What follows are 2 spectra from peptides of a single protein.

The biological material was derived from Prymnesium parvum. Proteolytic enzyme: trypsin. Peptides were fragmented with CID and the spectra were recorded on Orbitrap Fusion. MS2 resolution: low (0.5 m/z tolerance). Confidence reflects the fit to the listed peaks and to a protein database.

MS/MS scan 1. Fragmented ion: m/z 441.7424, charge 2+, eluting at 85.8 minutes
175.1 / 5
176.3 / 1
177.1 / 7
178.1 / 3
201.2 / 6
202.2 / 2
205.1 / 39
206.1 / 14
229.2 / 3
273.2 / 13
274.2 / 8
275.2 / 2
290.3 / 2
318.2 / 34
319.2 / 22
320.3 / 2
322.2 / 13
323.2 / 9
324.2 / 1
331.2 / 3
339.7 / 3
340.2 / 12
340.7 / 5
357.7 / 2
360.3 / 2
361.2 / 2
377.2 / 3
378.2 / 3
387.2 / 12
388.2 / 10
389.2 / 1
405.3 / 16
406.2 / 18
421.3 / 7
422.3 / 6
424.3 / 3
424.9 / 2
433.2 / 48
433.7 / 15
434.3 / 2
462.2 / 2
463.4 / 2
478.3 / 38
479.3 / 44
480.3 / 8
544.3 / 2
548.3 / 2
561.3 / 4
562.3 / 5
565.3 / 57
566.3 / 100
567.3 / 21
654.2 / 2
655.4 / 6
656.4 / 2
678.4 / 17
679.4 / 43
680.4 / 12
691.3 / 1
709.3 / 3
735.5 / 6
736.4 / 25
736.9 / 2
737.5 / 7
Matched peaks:
- 175.1: y1
- 177.1: a2
- 205.1: b2
- 318.2: b3
- 322.2: y2
- 339.7: y6(2+)
- 377.2: a4
- 387.2: b4-H2O
- 405.3: b4
- 421.3: y3
- 462.2: b5
- 478.3: y4
- 548.3: y5-NH3
- 561.3: b6
- 565.3: y5
- 678.4: y6
- 735.5: y7
Possible peptides:
1. FGLSGVFR, 99%

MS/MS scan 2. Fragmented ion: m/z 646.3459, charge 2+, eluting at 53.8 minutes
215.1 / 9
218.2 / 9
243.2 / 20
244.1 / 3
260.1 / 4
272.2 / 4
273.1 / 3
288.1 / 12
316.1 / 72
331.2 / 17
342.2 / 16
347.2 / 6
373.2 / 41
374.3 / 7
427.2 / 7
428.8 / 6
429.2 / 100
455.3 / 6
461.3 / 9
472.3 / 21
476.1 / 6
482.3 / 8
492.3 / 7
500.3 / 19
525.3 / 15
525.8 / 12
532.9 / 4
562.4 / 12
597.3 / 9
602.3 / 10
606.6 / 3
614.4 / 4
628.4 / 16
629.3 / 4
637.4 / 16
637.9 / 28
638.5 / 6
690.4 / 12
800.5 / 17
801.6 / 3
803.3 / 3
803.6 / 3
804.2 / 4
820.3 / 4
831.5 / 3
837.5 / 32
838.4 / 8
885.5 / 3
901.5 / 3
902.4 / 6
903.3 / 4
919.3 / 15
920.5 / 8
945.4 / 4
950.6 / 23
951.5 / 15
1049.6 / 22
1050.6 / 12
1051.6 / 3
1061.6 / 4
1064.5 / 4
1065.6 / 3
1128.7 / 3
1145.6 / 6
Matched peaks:
- 215.1: a2
- 243.2: b2
- 260.1: y2
- 342.2: b3
- 347.2: y3
- 455.3: b4
- 461.3: y4
- 525.3: y9(2+)
- 562.4: y5
- 602.3: b5
- 637.4: p-H2O(2+)
- 690.4: y6
- 820.3: y7-NH3
- 831.5: b7
- 837.5: y7
- 838.4: y7 13C
- 945.4: b8
- 950.6: y8
- 951.5: y8 13C
- 1049.6: y9
- 1050.6: y9 13C
- 1128.7: b10-NH3
- 1145.6: b10
Possible peptides:
1. LEVIM[+15.9949]QTNSIK, 99%

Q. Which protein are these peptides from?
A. Uncharacterized protein (AB1Y20_005533, A0AB34J6U4).

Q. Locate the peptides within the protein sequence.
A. LEVIMQTNSIK (235-245), FGLSGVFR (265-272).

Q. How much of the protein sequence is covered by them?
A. Covered: 19 of 311 residues = 6%.